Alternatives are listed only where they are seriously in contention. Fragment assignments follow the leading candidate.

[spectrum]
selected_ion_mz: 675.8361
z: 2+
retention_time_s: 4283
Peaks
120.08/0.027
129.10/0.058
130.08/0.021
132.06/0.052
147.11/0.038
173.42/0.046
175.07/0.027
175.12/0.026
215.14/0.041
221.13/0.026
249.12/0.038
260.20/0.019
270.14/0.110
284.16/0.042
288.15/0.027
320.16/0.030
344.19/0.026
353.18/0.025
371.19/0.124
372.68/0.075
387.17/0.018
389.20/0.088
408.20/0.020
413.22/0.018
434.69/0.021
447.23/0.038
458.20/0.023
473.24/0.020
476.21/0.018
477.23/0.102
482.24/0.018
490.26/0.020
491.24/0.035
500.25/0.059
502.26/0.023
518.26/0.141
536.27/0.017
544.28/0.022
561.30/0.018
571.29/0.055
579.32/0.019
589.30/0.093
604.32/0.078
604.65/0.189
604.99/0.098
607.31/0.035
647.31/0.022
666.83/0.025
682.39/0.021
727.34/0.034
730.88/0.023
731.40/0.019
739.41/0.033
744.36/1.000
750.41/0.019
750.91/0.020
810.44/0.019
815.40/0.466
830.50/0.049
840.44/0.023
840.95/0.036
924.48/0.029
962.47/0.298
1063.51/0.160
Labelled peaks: y1 = 175.12 | y4 = 447.23 | y5 = 518.26 | y6 = 647.31 | y7 = 744.36 | y7 2+ = 372.68 | y8 = 815.40 | y8 2+ = 408.20 | y9 = 962.47 | y10 = 1063.51 | b2 = 175.07 | b3 = 288.15 | b4 = 389.20 | b5 = 536.27 | b6 = 607.31 | y5-H2O = 500.25 | y7-NH3 = 727.34 | b3-H2O = 270.14 | b4-H2O = 371.19 | b6-H2O = 589.30 | p-H2O 2+ = 666.83 | internal-LT = 215.14 | internal-TF-CO = 221.13 | internal-TF = 249.12 | internal-TFA = 320.16 | imm F = 120.08
Top hit: SSLTFAPEAGSQR (prob. 99%)
Calculated mass: 1349.6575 Da
Precursor error: +0.1 ppm
Backbone bonds with an ion: 9 of 12

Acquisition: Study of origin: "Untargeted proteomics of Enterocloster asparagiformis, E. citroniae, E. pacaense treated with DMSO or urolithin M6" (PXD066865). Recorded for this sample: material: cell lysate; treatment: vehicle (DMSO); time: 4 h. The sample was digested using trypsin. These spectra were measured on Orbitrap Fusion.